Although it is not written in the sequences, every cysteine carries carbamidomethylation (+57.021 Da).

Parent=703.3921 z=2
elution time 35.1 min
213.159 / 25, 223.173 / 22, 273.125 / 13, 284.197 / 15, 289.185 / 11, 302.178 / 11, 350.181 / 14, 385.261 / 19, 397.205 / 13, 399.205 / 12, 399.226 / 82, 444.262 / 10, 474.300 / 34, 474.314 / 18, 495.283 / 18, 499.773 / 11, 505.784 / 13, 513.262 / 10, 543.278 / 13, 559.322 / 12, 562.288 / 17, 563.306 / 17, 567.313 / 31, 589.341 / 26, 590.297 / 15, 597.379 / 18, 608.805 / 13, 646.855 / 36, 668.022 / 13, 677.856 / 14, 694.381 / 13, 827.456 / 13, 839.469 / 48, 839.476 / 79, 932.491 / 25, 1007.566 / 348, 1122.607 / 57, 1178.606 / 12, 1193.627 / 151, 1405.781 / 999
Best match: LVADPAHIDSVLR
How sure: confident
Other possibilities: none close
Elemental formula: C62H104N18O19; Calculated mass: 1404.7725 Da; Explained intensity: 83%; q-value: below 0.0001; Protein's organism: Brucella abortus; Order not shown by the fragments: P5-A6, H7-I8, S10-R13
Labelled peaks: b2 at 213.16, b3 at 284.20, b4 at 399.23, y4 at 474.30, y9-H2O++ at 495.28, b6 at 567.31, y5 at 589.34, y12++ at 646.86, p-H2O++ at 694.38, y7 at 839.48, b9 at 932.49, y9 at 1007.57, y10 at 1122.61, y11 at 1193.63, p at 1405.78

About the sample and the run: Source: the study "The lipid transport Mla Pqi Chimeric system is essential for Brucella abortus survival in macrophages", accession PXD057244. This one is from Brucella abortus. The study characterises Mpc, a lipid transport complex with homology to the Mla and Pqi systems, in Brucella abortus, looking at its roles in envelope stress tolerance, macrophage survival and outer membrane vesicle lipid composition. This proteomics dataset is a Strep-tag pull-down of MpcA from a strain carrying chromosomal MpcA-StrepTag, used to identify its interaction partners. Recorded for this sample: material: cell lysate; extract: Strep-tag affinity pull-down of MpcA (MagStrep XT beads). Digestion: trypsin. Spectra from timsTOF Pro.